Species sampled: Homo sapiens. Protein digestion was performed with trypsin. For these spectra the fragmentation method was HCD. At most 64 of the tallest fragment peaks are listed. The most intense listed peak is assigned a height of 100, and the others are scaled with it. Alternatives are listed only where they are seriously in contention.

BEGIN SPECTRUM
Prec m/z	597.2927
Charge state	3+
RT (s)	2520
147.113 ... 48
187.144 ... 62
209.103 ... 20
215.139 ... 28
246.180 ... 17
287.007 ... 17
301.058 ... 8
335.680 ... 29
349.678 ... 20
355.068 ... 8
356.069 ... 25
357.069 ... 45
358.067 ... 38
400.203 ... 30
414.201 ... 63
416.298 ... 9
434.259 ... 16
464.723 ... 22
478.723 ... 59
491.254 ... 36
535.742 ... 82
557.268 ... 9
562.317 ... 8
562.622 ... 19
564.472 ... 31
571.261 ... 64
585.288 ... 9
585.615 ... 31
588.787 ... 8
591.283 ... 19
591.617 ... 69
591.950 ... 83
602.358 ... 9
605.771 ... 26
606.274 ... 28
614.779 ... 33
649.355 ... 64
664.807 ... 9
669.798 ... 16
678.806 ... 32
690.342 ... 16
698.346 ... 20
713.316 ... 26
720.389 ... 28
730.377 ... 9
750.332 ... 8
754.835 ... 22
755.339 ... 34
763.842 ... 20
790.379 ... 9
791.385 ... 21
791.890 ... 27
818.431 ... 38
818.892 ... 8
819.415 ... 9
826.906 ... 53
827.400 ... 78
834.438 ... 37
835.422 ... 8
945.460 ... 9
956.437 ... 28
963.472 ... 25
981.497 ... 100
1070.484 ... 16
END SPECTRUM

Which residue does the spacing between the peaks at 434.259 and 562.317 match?
The gap equals 128.058 and corresponds to glutamine (Q), which has a residue mass of 128.059.

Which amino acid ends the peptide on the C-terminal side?
Lysine, symbol K.

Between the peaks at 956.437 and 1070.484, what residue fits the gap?
The two peaks differ by 114.047; this matches asparagine (N), residue mass 114.043.

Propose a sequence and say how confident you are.
#1 HARWFEENASQSTVK, secure

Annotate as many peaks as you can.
{"parent-17^3+ M+1": 591.950, "b8^2+": 535.742, "b6": 827.400, "parent-17^3+": 591.617, "b9^2+": 571.261, "y6": 649.355, "b6^2+": 414.201, "b7^2+": 478.723, "y14^2+": 826.906, "y1": 147.113, "y8": 834.438, "b10^2+": 614.779, "b11^2+": 678.806, "b10-18^2+ M+1": 606.274, "y7": 720.389, "b7": 956.437, "y13^2+ M+1": 791.890, "b12-18^2+": 713.316, "b10-18^2+": 605.771, "y9": 963.472, "y13^2+": 791.385, "b5^2+": 349.678, "b5": 698.346, "b13-18^2+": 763.842, "b2": 209.103, "parent-18^3+": 591.283, "y2": 246.180, "b11-18^2+": 669.798, "y4": 434.259, "b8": 1070.484, "y9-18": 945.460, "y5": 562.317}

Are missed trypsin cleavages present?
1 altogether: after R3.

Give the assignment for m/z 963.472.
Peak at m/z 963.472, assigned y9: the last 9 residues (ENASQSTVK), charge 1+.

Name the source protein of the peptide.
Interleukin enhancer-binding factor 2 (ILF2, Q12905), residues 207 to 221.